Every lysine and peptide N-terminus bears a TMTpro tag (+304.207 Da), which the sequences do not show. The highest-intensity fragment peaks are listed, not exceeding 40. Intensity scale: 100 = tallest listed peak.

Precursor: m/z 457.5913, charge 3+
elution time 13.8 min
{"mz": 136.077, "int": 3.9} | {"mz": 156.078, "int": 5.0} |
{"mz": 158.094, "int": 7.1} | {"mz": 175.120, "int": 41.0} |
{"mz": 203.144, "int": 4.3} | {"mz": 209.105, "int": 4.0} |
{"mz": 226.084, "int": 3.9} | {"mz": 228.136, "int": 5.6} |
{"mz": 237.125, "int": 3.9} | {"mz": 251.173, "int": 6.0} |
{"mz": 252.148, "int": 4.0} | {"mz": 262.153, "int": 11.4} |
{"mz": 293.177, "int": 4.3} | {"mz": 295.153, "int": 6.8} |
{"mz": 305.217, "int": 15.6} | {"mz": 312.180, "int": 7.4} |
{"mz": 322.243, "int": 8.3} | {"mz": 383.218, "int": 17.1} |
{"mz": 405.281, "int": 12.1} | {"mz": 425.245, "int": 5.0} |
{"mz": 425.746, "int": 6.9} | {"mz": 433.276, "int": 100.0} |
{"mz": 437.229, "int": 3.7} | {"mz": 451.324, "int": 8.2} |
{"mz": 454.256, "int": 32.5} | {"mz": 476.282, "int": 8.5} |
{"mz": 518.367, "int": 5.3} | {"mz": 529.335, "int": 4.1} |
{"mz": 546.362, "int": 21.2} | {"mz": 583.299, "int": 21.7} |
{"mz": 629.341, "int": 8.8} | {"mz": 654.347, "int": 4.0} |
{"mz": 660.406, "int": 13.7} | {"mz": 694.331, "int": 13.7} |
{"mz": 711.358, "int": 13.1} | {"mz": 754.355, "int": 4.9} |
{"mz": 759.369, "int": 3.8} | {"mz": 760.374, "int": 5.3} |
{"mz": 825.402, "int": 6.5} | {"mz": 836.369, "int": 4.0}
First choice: QINQEAAHR
Estimated probability: 0.99
Mods: only the fixed ones
Theoretical neutral mass: 1369.7387 Da
Mass error: +9.7 ppm
Bond coverage: 8 of 8
Protein: E3 ubiquitin-protein ligase NEDD4-like (Nedd4l, Q8CFI0)
Position in protein: 267-275
Species: Mus musculus
Ions assigned:
y(1)+	175.12
y(2)+	312.18
y(3)+	383.22
y(4)+	454.26
y(5)+	583.30
y(6)+	711.36
y(7)+	825.40
b(1)+	433.28
b(2)+	546.36
b(3)+	660.41
y(1)-NH3+	158.09
y(2)-NH3+	295.15
y(4)-NH3+	437.23
y(6)-NH3+	694.33
b(2)-NH3+	529.34
a(1)+	405.28
a(2)+	518.37
int. AH	209.11
int. IN	228.14
cleaved tag	305.22

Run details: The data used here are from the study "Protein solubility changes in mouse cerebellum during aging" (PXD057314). The sample analysed here came from Mus musculus. Experimental condition: run type: fraction series; material: cerebellum; fraction: 42. Peptides were generated by digestion with trypsin. Instrument: Orbitrap Exploris 480; fragmentation: HCD.